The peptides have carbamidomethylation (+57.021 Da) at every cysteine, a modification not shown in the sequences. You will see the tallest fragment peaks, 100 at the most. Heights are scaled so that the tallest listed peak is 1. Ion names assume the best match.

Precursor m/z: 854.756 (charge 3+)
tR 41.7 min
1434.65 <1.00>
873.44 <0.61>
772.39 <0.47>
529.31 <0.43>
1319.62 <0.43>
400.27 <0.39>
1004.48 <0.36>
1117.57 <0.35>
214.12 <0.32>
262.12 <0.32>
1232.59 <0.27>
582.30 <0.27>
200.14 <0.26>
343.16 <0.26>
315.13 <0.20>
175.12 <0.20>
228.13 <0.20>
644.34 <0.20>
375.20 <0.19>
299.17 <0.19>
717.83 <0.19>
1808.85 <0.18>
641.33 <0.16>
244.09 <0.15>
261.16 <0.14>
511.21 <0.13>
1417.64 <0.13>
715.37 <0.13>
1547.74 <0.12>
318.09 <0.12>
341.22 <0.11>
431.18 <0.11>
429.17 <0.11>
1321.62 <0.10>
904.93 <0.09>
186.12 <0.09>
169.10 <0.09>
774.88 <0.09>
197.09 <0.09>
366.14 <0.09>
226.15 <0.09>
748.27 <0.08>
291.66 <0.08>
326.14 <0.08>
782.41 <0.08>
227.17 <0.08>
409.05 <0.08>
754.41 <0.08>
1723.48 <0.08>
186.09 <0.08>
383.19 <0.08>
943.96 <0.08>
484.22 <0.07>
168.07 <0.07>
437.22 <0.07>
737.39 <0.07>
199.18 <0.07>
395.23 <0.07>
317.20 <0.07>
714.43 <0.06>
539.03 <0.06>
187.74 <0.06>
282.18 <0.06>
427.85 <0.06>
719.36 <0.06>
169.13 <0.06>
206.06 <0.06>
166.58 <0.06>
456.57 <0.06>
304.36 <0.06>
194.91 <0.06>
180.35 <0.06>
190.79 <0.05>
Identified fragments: 175.12: y1 +R, 400.27: y3 +PK, 529.31: y4 +E, 644.34: y5 +D, 715.37: y6 +A, 772.39: y7 +G, 873.44: y8 +T, 437.22: y8²⁺, 1004.48: y9 +M, 1117.57: y10 +L, 1232.59: y11 +D, 1319.62: y12 +S, 1434.65: y13 +D, 717.83: y13²⁺, 1547.74: y14 +I, 1808.85: y16 +FN, 904.93: y16²⁺, 214.12: b2 +VN, 343.16: b3 +E, 641.33: b6 +ANL, 754.41: b7 +I, 1417.64: y13-NH3, 197.09: b2-NH3, 326.14: b3-NH3, 511.21: b5-NH3, 737.39: b7-NH3, 186.12: a2, 186.09: int(AN), 199.18: int(LI-CO), 200.14: int(NL-CO), 226.15: int(PK), 227.17: int(LI), 228.13: int(NL), 244.09: int(NE), 261.16: int(IF), 262.12: int(FN), 299.17: int(ANL), 315.13: int(NEA), 318.09: int(DSD), 341.22: int(NLI), 375.20: int(IFN), 429.17: int(NEAN), 431.18: int(IDSD)
Plausible peptides: {"VNEANLIFNIDSDLMTGADEPKR": "almost certain"}
Modifications: none
Calculated monoisotopic mass: 2561.2432 Da
Cleavages seen: 17 of 22
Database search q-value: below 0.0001
Protein's organism: Flavobacterium johnsoniae
Order taken from the database: V1-N2, A4-L6, F8-N9, P21-K22

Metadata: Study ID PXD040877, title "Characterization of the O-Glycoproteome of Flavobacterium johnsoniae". The sample was taken from Flavobacterium johnsoniae UW101. Experimental condition: strain: UW101; extract: SDS-PAGE gel bands, trypsin digest. The enzyme used for digestion was trypsin. The measurements were made on Orbitrap Fusion Lumos.